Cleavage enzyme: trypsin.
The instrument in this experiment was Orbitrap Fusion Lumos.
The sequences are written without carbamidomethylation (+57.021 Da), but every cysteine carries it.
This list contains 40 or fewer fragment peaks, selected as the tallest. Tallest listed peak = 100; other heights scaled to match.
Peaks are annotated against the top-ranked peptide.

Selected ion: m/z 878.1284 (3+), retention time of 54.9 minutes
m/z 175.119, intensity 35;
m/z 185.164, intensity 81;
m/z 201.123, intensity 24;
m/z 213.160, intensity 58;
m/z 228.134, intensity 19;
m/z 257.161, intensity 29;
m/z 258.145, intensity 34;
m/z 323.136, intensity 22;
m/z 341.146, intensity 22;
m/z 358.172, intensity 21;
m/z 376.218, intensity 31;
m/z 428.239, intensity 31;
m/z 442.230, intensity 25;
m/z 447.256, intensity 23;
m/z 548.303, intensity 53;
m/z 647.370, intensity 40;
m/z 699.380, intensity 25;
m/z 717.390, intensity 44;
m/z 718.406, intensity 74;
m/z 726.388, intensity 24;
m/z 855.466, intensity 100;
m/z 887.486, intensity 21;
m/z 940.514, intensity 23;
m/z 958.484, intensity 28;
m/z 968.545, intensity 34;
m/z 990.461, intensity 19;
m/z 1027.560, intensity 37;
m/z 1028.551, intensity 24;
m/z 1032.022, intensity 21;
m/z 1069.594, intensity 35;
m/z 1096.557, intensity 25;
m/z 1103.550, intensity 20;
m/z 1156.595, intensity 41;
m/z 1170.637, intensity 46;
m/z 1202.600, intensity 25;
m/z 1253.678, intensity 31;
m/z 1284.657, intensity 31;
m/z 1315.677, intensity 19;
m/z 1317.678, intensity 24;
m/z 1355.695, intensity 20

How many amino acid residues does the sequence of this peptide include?
24 residues in total.

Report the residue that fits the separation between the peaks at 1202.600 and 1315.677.
Between the peaks lies a gap of 113.077, matching leucine or isoleucine (L/I), for which the residue mass is 113.084.

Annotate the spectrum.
{"376.218": "y3 +TQK", "447.256": "y4 +A", "548.303": "y5 +T", "647.370": "y6 +V", "718.406": "y7 +A", "855.466": "y8 +H", "428.239": "y8 2+", "968.545": "y9 +I", "1069.594": "y10 +T", "1170.637": "y11 +T", "1317.678": "y12 +M[+15.9949]", "958.484": "y18 2+", "1032.022": "y19 2+ +F", "213.160": "b2 +VL", "442.230": "b4 +ND", "717.390": "b6 +KF", "887.486": "b8 +GI", "1202.600": "b11 +EEG", "1315.677": "b12 +L", "257.161": "y2-H2O", "258.145": "y2-NH3", "1253.678": "y12-CH4SO", "699.380": "b6-H2O", "185.164": "a2", "201.123": "VT internal", "228.134": "LN internal", "358.172": "NDK internal"}

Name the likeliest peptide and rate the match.
VLNDKFGIEEGLM[+15.9949]TTIHAVTATQK
Reliability: high

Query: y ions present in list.
y3, y4, y5, y6, y7, y8, y9, y10, y11, y12, y18 and y19.